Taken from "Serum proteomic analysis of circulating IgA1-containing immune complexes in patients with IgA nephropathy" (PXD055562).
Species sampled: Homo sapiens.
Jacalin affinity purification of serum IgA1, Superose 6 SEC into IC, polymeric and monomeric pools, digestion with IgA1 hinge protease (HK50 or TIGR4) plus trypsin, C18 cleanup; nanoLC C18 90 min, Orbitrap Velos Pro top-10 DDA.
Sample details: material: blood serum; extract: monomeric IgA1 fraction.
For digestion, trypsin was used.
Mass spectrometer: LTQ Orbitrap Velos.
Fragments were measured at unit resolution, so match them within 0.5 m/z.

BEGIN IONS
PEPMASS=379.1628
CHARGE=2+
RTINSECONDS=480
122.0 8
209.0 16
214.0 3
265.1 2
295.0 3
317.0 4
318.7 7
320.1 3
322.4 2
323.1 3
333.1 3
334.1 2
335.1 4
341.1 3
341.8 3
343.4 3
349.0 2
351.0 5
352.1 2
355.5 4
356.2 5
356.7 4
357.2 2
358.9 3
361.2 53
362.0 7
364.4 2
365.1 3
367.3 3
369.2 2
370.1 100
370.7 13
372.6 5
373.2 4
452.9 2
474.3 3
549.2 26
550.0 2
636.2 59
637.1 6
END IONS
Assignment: KGDTFSC (prob. 75%); alternatively something else (prob. 25%)
Observed mass: 756.311 Da
Peak assignments: 370.1 [precursor-H2O^2] | 636.2 [b6] | 549.2 [b5] | 209.0 [y2] | 122.0 [y1] | 637.1 [b6 M+1] | 356.2 [y3] | 550.0 [b5 M+1]